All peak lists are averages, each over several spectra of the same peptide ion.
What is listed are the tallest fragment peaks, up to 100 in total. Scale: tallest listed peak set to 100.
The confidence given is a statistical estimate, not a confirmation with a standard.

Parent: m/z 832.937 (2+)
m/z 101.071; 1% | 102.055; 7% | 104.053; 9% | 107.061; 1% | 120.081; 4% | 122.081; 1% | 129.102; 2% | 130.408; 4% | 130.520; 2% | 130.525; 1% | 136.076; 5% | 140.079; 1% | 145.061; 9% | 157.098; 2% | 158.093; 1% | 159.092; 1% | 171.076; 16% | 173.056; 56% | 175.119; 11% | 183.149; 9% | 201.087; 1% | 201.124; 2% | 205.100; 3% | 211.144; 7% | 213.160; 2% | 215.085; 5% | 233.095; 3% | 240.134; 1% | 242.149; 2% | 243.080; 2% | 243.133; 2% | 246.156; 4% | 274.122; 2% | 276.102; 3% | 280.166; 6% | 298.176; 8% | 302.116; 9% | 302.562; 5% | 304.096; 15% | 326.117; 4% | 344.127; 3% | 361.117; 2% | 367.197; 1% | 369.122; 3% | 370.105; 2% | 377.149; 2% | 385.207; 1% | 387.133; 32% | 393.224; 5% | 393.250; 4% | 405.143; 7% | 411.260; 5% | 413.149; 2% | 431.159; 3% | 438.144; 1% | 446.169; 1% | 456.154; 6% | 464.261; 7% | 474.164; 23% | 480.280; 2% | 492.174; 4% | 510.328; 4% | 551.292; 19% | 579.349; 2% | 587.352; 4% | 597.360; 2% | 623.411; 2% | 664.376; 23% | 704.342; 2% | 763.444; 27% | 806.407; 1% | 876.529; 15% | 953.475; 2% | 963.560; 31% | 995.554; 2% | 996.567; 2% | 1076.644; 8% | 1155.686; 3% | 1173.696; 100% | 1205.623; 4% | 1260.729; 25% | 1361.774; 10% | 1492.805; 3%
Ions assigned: 1173.696 = y(11); 173.056 = b(1); 387.133 = b(3)-H2O; 963.560 = y(9); 763.444 = y(7); 1260.729 = y(12); 474.164 = b(4)-H2O; 664.376 = y(6); 551.292 = y(5); 304.096 = b(2); 876.529 = y(8); 175.119 = y(1); 1361.774 = y(13); 104.053 = immonium M; 145.061 = a(1); 183.149 = internal-PL-CO; 1076.644 = y(10); 298.176 = internal-SPL; 211.144 = internal-PL; 405.143 = b(3); 464.261 = y(4); 102.055 = immonium E; 280.166 = internal-SPL-H2O; 215.085 = internal-MT-H2O; 393.224 = y(3); 411.260 = internal-PLSL; 587.352 = y(11) 2+; 510.328 = internal-PLSLV; 246.156 = y(2); 492.174 = b(4); 120.081 = immonium F; 276.102 = a(2); 233.095 = internal-MT; 205.100 = internal-MT-CO; 1155.686 = y(11)-H2O; 1492.805 = y(14); 623.411 = internal-PLSLVI; 213.160 = internal-LV; 201.124 = internal-LS; 377.149 = a(3); 385.207 = internal-SPLS; 158.093 = y(1)-NH3
Peptide call: [Carbamyl]-EMTSPLSLVISAFAR
How sure: secure, 99%
Modified residues: carbamylation on the N-terminus
Formula: C73H121N19O23S
Theoretical neutral mass: 1663.8603 Da
Share of listed intensity explained: 82%
Protein: Phosphoribosylformylglycinamidine synthase (purL, P15254)
Organism: Escherichia coli

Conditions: Sample: Escherichia coli. The data were collected using HCD fragmentation.